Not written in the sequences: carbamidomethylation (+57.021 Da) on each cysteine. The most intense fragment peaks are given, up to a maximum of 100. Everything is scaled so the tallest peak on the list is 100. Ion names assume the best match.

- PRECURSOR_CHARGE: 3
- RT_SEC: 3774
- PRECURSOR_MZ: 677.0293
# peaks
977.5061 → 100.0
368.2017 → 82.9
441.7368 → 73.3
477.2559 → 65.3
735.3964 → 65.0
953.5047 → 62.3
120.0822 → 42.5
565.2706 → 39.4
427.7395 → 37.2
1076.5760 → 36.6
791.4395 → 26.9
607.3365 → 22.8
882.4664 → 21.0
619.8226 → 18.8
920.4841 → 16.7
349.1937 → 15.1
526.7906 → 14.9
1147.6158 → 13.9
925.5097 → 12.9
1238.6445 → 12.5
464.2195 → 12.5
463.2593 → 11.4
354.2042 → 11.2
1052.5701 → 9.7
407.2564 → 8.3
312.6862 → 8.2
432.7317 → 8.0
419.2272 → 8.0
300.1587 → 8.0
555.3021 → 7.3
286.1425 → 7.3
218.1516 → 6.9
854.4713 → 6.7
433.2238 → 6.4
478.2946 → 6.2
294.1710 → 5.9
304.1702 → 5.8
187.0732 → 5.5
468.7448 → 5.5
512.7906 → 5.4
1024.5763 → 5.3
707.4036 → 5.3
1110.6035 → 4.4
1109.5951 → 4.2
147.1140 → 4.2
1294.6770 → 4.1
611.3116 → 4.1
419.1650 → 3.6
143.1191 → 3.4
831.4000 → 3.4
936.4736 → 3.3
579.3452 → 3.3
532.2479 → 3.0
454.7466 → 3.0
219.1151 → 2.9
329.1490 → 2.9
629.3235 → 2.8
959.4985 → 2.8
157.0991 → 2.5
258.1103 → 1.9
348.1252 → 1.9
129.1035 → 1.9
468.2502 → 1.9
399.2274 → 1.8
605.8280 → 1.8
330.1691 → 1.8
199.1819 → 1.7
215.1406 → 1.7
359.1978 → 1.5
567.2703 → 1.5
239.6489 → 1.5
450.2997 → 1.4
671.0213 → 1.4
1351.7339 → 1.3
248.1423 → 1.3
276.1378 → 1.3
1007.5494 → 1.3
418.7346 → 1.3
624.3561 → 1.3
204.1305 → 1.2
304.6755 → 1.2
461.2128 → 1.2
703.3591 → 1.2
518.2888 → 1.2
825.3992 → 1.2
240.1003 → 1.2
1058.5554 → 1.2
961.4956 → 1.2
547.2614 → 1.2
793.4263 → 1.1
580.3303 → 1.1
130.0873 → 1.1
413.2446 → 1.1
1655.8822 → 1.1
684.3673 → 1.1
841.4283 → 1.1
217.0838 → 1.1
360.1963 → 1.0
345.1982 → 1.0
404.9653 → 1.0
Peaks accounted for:
- 977.5061: y(9)
- 368.2017: b(6)^2+
- 441.7368: b(7)^2+
- 477.2559: b(8)^2+
- 735.3964: b(6)
- 953.5047: b(8)
- 120.0822: F immonium
- 565.2706: y(5)
- 1076.5760: y(10)
- 791.4395: y(7)
- 607.3365: b(5)
- 882.4664: b(7)
- 619.8226: b(11)^2+
- 920.4841: y(8)
- 349.1937: y(3)
- 526.7906: b(9)^2+
- 1147.6158: y(11)
- 925.5097: a(8)
- 1238.6445: b(11)
- 464.2195: y(4)
- 1052.5701: b(9)
- 407.2564: b(3)
- 432.7317: b(7)-18^2+
- 300.1587: internal-GEI
- 555.3021: b(10)^2+
- 286.1425: internal-VGE
- 218.1516: y(2)
- 854.4713: a(7)
- 433.2238: b(7)-17^2+
- 478.2946: b(4)
- 294.1710: b(2)
- 304.1702: b(5)^2+
- 187.0732: internal-GE
- 468.7448: b(8)-17^2+
- 1024.5763: a(9)
- 707.4036: a(6)
- 1110.6035: b(10) isotope
- 1109.5951: b(10)
- 147.1140: y(1)
- 1294.6770: y(12)
- 611.3116: b(11)-17^2+
- 419.1650: internal-TDMA
- 936.4736: b(8)-17
- 579.3452: a(5)
- 219.1151: internal-FA
- 329.1490: internal-AEQ
- 959.4985: y(9)-18
- 157.0991: internal-VG
- 258.1103: internal-EQ
- 348.1252: internal-TDM
- 129.1035: y(1)-18
- 468.2502: b(8)-18^2+
- 399.2274: internal-VGEI
- 330.1691: internal-ITD
- 215.1406: internal-IT
- 359.1978: b(6)-18^2+
- 239.6489: b(4)^2+
- 450.2997: a(4)
- 671.0213: parent-18^3+
- 1351.7339: b(12)
- 248.1423: internal-QF-28
- 276.1378: internal-QF
- 204.1305: b(3)^2+
- 461.2128: internal-ITDM
- 703.3591: y(13)-17^2+
- 240.1003: internal-EQ-18
- 1058.5554: y(10)-18
- 547.2614: y(5)-18
- 130.0873: y(1)-17
- 413.2446: internal-GEII
- 217.0838: internal-TD
Assignment: RHLAEQFAVGEIITDMAK
Probability correct: 0.99
Error: +9.8 ppm | Explained intensity: 89% | Source protein: Serine/threonine-protein kinase VRK1 (VRK1, Q99986) | Position in protein: 17-34 | Species: Homo sapiens | Order taken from the database: R1-H2

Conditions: The sample is from Homo sapiens. Digestion enzyme: trypsin. Fragmentation | HCD.